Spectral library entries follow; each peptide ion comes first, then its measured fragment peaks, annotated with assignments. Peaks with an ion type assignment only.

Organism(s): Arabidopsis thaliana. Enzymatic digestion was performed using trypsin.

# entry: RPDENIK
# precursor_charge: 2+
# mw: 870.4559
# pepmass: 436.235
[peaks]
147.112[28] "y1"
254.160[3] "b2"
260.194[4] "y2"
369.190[15] "b3"
427.722[5] "precursor-NH3++"
498.235[26] "b4"
595.251[5] "b5-NH3"
612.272[100] "b5"
697.359[35] "y6-H2O"
715.364[6] "y6"
725.356[29] "b6"
Match confidence: very strong

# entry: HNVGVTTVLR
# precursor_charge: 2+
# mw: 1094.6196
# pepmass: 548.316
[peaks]
158.092[2] "y1-NH3"
175.119[13] "y1"
186.122[3] "NV-CO internal"
214.118[2] "NV internal"
224.113[3] "a2"
235.081[15] "b2-NH3"
252.107[52] "b2"
288.206[2] "y2"
333.164[24] "b3-H2O"
351.175[12] "b3"
408.197[3] "b4"
488.319[3] "y4"
507.262[2] "b5"
539.313[3] "precursor-H2O++"
589.365[12] "y5"
688.427[4] "y6"
745.453[66] "y7"
844.520[81] "y8"
941.527[7] "y9-NH3"
958.563[100] "y9"
Match confidence: very strong

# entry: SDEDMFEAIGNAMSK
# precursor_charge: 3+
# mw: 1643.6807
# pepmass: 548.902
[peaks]
143.118[1] "IG-CO internal"
147.113[6] "y1"
171.112[1] "IG internal"
172.073[5] "GN internal"
175.072[6] "a2"
186.087[1] "NA internal"
201.087[1] "EA internal"
203.067[7] "b2"
216.135[2] "y2-H2O"
219.080[2] "MS internal"
234.142[15] "y2"
243.109[13] "GNA internal"
245.076[7] "DE internal"
247.075[3] "DM internal"
249.124[2] "FE-CO internal"
251.122[2] "MF-CO internal"
277.117[9] "FE internal"
279.117[2] "MF internal"
314.099[3] "b3-H2O"
332.108[4] "b3"
348.155[5] "y3-NH3"
356.193[2] "AIGN internal"
358.107[2] "EDM-H2O internal"
360.104[5] "DED internal"
360.690[3] "y7++"
365.186[9] "y3"
376.118[3] "EDM internal"
394.146[2] "DMF internal"
429.126[6] "b4-H2O"
436.223[9] "y4"
447.136[17] "b4"
523.183[2] "EDMF internal"
560.167[5] "b5-H2O"
578.182[12] "b5"
589.280[2] "y6-H2O"
590.269[4] "y6-NH3"
607.287[100] "y6"
702.366[2] "y7-H2O"
707.236[6] "b6-H2O"
720.371[28] "y7"
725.243[9] "b6"
791.408[26] "y8"
854.292[9] "b7"
907.314[3] "b8-H2O"
925.323[3] "b8"
Match confidence: very strong

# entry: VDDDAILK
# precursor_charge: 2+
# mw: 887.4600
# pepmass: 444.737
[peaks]
147.113[14] "y1"
187.108[16] "a2"
215.103[11] "b2"
242.185[4] "y2-H2O"
260.198[28] "y2"
300.158[5] "DAI internal"
302.099[16] "DDA internal"
346.089[22] "DDD internal"
373.282[7] "y3"
415.182[12] "DDAI internal"
417.125[42] "DDDA internal"
559.344[12] "y5"
674.373[37] "y6"
789.399[100] "y7"
Match confidence: very strong

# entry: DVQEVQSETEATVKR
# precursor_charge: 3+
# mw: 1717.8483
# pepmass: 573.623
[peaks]
175.119[15] "y1"
187.108[100] "a2"
201.124[10] "TV internal"
215.101[17] "b2"
228.134[10] "VQ internal"
230.112[5] "QE-CO internal"
258.108[18] "QE internal"
303.213[10] "y2"
343.164[10] "b3"
357.176[11] "VQE internal"
402.282[7] "y3"
402.732[6] "y7++"
472.201[9] "b4"
501.761[7] "y9-H2O++"
503.332[15] "y4"
510.766[27] "y9++"
565.792[64] "y10-H2O++"
688.855[25] "y12++"
703.410[18] "y6"
743.875[69] "y13-H2O++"
752.882[25] "y13++"
804.456[36] "y7"
933.490[16] "y8"
1020.536[64] "y9"
1148.595[18] "y10"
1247.672[12] "y11"
Match confidence: very strong